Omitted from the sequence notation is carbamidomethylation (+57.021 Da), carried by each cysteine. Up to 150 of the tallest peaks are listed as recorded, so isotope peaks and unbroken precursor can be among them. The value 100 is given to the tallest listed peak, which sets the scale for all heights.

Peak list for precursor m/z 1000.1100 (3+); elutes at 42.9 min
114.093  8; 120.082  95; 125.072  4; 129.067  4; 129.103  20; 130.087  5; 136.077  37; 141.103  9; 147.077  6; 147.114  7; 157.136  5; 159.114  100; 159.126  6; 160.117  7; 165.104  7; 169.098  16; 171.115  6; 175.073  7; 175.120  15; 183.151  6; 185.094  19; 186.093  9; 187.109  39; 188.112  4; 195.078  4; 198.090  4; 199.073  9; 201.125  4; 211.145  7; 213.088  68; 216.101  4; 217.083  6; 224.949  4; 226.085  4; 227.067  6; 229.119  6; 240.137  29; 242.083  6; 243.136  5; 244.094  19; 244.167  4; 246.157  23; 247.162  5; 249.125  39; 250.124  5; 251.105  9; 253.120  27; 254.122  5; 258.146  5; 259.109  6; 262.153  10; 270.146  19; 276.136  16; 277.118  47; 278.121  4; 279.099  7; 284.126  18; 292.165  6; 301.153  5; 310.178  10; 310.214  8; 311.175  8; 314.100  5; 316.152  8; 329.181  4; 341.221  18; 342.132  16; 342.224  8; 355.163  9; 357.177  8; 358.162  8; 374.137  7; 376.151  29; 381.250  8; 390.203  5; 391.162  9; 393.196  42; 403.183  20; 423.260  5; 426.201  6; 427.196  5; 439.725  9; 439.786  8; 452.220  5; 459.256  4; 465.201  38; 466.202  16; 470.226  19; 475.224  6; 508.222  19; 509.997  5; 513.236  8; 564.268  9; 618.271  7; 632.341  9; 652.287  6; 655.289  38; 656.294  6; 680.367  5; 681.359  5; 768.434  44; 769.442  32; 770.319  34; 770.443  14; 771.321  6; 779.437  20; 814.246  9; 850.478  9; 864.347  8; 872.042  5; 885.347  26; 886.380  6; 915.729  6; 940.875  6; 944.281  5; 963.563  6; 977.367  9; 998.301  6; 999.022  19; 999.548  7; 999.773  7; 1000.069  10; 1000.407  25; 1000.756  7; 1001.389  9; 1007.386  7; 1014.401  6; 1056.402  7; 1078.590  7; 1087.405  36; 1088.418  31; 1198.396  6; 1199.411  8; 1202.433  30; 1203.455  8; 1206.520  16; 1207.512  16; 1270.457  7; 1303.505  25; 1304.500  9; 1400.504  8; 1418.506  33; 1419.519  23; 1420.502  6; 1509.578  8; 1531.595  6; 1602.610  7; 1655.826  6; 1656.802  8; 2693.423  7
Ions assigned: [(175.120, "y1"), (262.153, "y2"), (393.196, "y3"), (508.222, "y4"), (655.289, "y5"), (770.319, "y6"), (885.347, "y7"), (1087.405, "y9"), (1202.433, "y10"), (1418.506, "y12"), (1531.595, "y13"), (175.073, "b2"), (403.183, "b4"), (618.271, "b6"), (1400.504, "y12-H2O"), (270.146, "b3-H2O"), (513.236, "b5-H2O"), (147.077, "a2"), (310.214, "internal PLV"), (316.152, "internal SLD"), (342.132, "internal PDE"), (357.177, "internal LDQ"), (381.250, "internal PLVA"), (470.226, "internal PDEK"), (680.367, "internal PDEKPL"), (120.082, "imm. F"), (656.294, "y5 isotope"), (771.321, "y6 isotope"), (1088.418, "y9 isotope"), (1419.519, "y12 isotope")]
Sequence: SSLDQSPDEKPLVALDTDSDDDFDMSR
Assignment confidence: 99%
Chemical formula: C123H192N32O53S
Calculated mass: 2997.3033 Da
Error: +1.6 ppm
Matched intensity: 30%
Bonds covered: 14 of 26
From protein: Protein FAM219A (FAM219A, Q8IW50)
Position in protein: 97-123
Species: Homo sapiens

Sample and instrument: The sample originates from Homo sapiens. For these spectra the fragmentation method was HCD.